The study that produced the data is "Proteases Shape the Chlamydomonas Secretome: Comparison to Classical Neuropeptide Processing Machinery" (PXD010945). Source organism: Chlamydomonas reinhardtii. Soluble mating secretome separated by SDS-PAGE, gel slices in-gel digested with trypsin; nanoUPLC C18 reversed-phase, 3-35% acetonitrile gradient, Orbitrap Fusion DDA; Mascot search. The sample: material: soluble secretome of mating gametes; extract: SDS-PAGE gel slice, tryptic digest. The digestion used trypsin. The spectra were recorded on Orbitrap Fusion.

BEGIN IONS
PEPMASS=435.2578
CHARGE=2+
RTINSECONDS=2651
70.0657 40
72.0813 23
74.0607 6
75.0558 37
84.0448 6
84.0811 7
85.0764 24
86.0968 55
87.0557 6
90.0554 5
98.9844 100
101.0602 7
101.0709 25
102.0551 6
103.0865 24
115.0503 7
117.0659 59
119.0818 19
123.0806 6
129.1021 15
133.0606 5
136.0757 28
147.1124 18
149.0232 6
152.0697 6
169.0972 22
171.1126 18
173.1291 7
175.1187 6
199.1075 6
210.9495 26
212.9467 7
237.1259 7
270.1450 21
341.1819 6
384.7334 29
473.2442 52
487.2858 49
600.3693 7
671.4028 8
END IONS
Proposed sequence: TPAIPTAAK - 99%
Modified residues: none
Precursor error: -0.9 ppm
Protein match: Uncharacterized protein (CHLRE_13g603500v5, A0A2K3D193)
Taxon: Chlamydomonas reinhardtii
Measured neutral mass: 868.501 Da
Assigned peaks: Imm-P 70.0657 | a1 74.0607 | Imm-K-17 84.0811 | Imm-L/I 86.0968 | y1-18 129.1021 | y1 147.1124 | a2 171.1126 | b2 199.1075 | b3 270.1450 | int. PTAA 341.1819 | y8(2+) 384.7334 | y5 487.2858 | y6 600.3693 | y7 671.4028